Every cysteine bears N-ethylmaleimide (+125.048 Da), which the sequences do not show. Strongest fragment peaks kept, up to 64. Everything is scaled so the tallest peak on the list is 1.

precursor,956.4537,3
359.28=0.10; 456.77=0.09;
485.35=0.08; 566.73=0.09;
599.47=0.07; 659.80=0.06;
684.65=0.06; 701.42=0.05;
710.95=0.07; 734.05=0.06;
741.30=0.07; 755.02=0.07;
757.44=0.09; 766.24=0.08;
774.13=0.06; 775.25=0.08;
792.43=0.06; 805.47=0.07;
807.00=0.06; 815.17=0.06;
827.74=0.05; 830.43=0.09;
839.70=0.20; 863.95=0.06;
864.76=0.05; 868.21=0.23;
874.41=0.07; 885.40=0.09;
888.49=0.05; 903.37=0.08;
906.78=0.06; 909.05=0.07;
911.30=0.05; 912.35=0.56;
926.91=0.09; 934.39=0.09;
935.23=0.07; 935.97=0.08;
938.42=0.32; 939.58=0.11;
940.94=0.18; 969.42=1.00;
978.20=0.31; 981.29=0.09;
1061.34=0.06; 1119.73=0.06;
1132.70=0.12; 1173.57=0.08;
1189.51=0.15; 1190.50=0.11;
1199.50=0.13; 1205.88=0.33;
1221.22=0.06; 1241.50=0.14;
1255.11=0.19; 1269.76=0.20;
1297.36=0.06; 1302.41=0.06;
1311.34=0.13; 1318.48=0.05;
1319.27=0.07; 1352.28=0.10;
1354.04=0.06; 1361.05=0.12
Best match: AAGEGAGDNYEHITYEGYGPNGTAIIVK
Chance of being right: 99%
Mods: none
Monoisotopic mass: 2866.3410 Da
Intensity explained: 62%
Backbone bonds with an ion: 13 of 27
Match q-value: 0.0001
Order taken from the database: A1-E4, G7-Y10, E11-Y15, P20-N21, G22-I25
Peak annotations: 359.28: y(3), 456.77: y(9)^2, 485.35: y(10)^2, 566.73: y(11)^2, 659.80: y(13)^2, 701.42: y(7), 766.24: b(15)-18^2, 775.25: b(15)^2, 839.70: b(16)^2, 868.21: b(17)^2, 912.35: y(9), 940.94: b(18)-18^2, 969.42: y(10), 978.20: b(19)^2, 981.29: y(18)^2, 1132.70: y(11), 1189.51: y(12), 1190.50: y(12)+i, 1205.88: y(22)^2, 1241.50: y(23)^2, 1255.11: b(25)^2, 1269.76: y(24)^2, 1311.34: b(26)^2, 1318.48: y(13), 1352.28: b(27)-18^2, 1361.05: b(27)^2

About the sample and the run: Enzymatic digestion was performed using trypsin. Data were collected with CID fragmentation on Orbitrap Fusion Lumos. Fragment masses are of low resolution, good to about 0.5 m/z.